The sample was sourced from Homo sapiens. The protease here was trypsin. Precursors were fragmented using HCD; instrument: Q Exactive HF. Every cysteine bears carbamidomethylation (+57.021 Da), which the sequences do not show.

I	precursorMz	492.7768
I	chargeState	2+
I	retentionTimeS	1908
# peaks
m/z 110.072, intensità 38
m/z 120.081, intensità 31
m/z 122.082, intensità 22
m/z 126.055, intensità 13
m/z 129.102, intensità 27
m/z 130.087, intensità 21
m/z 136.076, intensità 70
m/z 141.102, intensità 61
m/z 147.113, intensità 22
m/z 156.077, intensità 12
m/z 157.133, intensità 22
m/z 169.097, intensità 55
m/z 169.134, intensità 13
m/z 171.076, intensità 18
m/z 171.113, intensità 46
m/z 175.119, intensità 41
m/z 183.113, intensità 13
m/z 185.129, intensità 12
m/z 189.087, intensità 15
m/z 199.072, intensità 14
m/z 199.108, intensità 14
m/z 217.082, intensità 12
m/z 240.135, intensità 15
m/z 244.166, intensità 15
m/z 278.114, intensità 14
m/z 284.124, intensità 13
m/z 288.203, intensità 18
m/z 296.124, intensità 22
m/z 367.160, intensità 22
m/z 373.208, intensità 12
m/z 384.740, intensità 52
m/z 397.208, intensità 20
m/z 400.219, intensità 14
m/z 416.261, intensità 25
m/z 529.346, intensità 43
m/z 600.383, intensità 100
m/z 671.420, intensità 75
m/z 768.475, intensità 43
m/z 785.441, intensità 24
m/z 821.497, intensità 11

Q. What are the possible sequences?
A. ESPAALQLR
Assignment confidence: near certain

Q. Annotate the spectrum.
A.
int PA-CO	141.102
int AL-CO	157.133
int PA	169.097
y1	175.119
int AL	185.129
a2	189.087
b2-H2O	199.072
b2	217.082
int PAA	240.135
y2	288.203
b3-H2O	296.124
b4-H2O	367.160
y7++	384.740
y3	416.261
y4	529.346
y5	600.383
y6	671.420
y7	768.475

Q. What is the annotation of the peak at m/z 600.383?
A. The ion y5 gives the peak at m/z 600.383; it corresponds to the last 5 residues (ALQLR), charge 1+.

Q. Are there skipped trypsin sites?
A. It has none.

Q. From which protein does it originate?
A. Stomatin (STOM, P27105), residues 243 to 251.